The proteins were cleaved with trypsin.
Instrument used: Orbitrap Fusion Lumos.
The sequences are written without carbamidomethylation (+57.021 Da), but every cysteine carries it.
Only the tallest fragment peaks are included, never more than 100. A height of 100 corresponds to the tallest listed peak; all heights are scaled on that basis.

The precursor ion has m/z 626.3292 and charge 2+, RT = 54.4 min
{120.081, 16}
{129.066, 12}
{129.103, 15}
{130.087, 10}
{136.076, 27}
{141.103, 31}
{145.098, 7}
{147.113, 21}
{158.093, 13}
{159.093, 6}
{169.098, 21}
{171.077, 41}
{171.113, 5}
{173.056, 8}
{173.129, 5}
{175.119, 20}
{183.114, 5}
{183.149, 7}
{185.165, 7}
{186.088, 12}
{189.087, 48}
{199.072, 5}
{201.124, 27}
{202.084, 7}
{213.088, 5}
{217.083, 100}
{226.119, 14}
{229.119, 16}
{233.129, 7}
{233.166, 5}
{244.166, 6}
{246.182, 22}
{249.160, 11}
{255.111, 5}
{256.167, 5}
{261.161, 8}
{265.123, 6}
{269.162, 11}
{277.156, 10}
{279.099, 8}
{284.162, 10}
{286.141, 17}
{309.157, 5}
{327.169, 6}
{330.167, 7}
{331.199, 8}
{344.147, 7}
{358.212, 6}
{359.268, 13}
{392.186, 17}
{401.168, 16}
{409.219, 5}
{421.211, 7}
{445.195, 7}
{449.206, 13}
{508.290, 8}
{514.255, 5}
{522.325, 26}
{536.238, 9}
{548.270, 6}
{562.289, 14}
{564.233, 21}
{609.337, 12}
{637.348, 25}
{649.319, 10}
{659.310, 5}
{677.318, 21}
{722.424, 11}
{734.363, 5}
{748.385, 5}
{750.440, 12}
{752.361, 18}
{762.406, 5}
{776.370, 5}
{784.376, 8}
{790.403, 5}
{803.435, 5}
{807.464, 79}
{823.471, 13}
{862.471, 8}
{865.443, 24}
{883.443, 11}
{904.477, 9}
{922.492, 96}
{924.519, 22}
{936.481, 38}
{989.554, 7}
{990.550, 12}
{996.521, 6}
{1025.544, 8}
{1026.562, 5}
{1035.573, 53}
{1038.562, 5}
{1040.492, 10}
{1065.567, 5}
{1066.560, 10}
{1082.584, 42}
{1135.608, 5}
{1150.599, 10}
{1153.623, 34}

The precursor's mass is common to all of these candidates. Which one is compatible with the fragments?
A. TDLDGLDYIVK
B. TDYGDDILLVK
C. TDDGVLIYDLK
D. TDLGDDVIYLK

A

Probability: 99%
Ion assignments: 217.083 b2; 922.492 y8; 807.464 y7; 1035.573 y9; 189.087 a2; 136.076 imm. Y; 522.325 y4; 246.182 y2; 147.113 y1; 286.141 LDG internal; 392.186 LDY internal; 401.168 DLDG internal; 129.103 y1-H2O; 449.206 GLDY internal; 359.268 y3; 750.440 y6; 1150.599 y10; 130.087 y1-NH3; 904.477 y8-H2O; 344.147 DLD internal; 330.167 b3; 445.195 b4; 199.072 b2-H2O